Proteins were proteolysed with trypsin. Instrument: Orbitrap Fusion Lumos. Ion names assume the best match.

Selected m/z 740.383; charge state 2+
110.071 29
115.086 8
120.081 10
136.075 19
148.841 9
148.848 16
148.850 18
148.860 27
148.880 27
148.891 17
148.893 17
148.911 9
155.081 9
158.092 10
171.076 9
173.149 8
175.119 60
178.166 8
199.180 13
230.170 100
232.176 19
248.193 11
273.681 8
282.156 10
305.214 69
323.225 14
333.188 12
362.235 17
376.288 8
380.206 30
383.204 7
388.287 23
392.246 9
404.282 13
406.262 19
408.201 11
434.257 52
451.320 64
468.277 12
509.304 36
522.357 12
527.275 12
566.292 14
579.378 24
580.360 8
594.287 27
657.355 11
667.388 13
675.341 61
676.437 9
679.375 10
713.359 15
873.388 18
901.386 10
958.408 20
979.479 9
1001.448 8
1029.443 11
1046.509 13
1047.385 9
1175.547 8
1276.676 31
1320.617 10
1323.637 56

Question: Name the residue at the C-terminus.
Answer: K (lysine).

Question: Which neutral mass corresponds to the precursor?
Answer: It is 1478.751 Da, since (m/z − 1.00728) × 2 gives that value.

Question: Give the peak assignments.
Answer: 451.320 is y1+, 522.357 is y2+, 579.378 is y3+, 1046.509 is y6+, 434.257 is b1+, 594.287 is b2+, 901.386 is b4+, 958.408 is b5+, 1029.443 is b6+, 406.262 is a1+, 566.292 is a2+, 713.359 is a3+, 873.388 is a4+, 1001.448 is a6+, 120.081 is immonium F, 305.214 is whole tag

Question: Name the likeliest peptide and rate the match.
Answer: [TMTpro]-EC[Carbamidomethyl]FC[Carbamidomethyl]GAK[TMTpro], probability 0.98

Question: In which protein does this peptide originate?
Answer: Disintegrin and metalloproteinase domain-containing protein 9 (Adam9, Q61072), residues 362 to 368.

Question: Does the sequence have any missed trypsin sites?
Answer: No missed sites.

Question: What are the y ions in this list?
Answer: y1, y2, y3 and y6.